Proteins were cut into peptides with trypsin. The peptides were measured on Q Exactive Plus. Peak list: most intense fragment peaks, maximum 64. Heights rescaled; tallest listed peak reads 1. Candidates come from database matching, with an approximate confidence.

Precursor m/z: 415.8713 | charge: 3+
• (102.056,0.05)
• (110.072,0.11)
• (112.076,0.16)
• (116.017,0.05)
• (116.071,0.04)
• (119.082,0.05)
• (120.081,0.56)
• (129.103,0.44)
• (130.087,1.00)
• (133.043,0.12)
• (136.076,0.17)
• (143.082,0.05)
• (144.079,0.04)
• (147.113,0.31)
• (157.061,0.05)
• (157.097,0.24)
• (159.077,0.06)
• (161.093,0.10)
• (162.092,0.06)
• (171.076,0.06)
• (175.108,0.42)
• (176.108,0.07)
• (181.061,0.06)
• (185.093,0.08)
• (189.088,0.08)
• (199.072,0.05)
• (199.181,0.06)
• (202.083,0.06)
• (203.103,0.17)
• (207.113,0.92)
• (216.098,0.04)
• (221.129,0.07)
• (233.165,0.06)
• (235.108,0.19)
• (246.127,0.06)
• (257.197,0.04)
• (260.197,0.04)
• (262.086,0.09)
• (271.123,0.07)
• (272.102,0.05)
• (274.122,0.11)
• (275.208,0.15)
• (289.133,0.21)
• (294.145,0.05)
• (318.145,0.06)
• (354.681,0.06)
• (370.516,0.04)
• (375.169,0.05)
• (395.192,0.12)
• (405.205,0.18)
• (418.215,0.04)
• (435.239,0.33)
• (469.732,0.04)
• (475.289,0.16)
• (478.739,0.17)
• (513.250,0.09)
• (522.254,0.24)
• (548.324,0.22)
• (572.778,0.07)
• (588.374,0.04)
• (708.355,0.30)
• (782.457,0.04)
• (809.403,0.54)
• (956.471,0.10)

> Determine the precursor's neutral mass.
Result 1244.592 Da; calc: (m/z − 1.00728) × 3.

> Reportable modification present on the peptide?
Yes, the peptide carries carbamidomethylation on C6 and carbamidomethylation on C8.

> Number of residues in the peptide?
Number of residues: 10.

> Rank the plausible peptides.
{"TTSFTC(cam)IC(cam)KK": "99%"}

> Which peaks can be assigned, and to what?
- y1, 147.113
- y2, 275.208
- y3, 435.239
- y4, 548.324
- y5, 708.355
- y5++, 354.681
- y6, 809.403
- y6++, 405.205
- y7, 956.471
- y7++, 478.739
- y8++, 522.254
- y9++, 572.778
- b2, 203.103
- y1-H2O, 129.103
- y1-NH3, 130.087
- y2-H2O, 257.197
- y3-NH3, 418.215
- y7-H2O++, 469.732
- y8-H2O++, 513.250
- b2-H2O, 185.093
- a2, 175.108
- TS-CO internal, 161.093
- TS-H2O internal, 171.076
- TS internal, 189.088
- SF-CO internal, 207.113
- SF internal, 235.108
- C(cam)I-CO internal, 246.127
- TC(cam) internal, 262.086
- C(cam)I internal, 274.122
- C(cam)K internal, 289.133
- TC(cam)I internal, 375.169
- F immonium, 120.081
- C(cam) immonium, 133.043

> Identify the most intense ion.
m/z 130.087 is y1-NH3: the last residue (K), charge 1+ after loss of ammonia.

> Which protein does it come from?
Gametocyte surface protein P45/48 (PF45/48, Q8I6T1), residues 405 to 414.